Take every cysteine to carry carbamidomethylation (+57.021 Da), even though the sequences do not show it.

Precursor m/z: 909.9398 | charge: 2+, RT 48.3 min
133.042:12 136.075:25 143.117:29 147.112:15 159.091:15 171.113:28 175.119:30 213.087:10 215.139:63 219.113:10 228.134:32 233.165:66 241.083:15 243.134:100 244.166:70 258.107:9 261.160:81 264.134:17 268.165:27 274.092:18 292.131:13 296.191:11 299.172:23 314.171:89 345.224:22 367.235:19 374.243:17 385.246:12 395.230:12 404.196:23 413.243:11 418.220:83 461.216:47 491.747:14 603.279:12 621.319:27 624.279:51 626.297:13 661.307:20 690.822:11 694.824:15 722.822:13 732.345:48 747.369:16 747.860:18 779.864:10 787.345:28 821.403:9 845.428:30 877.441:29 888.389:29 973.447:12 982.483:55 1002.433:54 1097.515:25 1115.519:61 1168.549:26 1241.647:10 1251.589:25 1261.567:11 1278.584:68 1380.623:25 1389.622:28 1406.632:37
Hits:
#1 ELAVQYLNTYYGCPK (99%)
PTMs: only the fixed ones | Formula: C83H123N19O25S | Calculated mass: 1817.8658 Da | Matched intensity: 57% | Observed mass: 1817.865 Da | Stretches of unproven order: none
Assigned peaks: [(243.134, "b(2)"), (314.171, "b(3)"), (244.166, "y(2)"), (1278.584, "y(10)"), (215.139, "a(2)"), (1115.519, "y(9)"), (1002.433, "y(8)"), (624.279, "y(5)"), (461.216, "y(4)"), (1406.632, "y(11)"), (228.134, "internal-VQ"), (845.428, "y(14)²⁺"), (143.117, "internal-AV-CO"), (888.389, "y(7)"), (171.113, "internal-AV"), (1389.622, "y(11)-NH3"), (787.345, "y(6)"), (1097.515, "y(9)-H2O"), (136.075, "Y immonium"), (404.196, "y(3)"), (299.172, "internal-AVQ"), (264.134, "internal-QY-CO"), (147.112, "y(1)"), (694.824, "y(11)-H2O²⁺"), (292.131, "internal-QY"), (395.230, "b(4)-H2O"), (385.246, "a(4)"), (133.042, "C(cam) immonium"), (1261.567, "y(10)-NH3"), (413.243, "b(4)"), (779.864, "y(13)-H2O²⁺")]

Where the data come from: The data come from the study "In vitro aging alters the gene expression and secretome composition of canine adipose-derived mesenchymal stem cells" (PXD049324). Organism: Canis lupus familiaris. The study asks how in vitro aging (serial passaging) of canine adipose-derived mesenchymal stem cells changes their gene expression and secretome. Conditioned serum-free medium was collected from cells of six donors at passages 3 and 6 and analysed by LC-MS/MS proteomics. The sample: strain: adipose-derived mesenchymal stem cells; material: secretome (conditioned culture medium); health: healthy donor; medium: serum-free DMEM low glucose, 48 h; extract: TCA/deoxycholate protein precipitation, trypsin digest. Proteins were proteolysed with trypsin. Instrument for these spectra: Q Exactive Plus.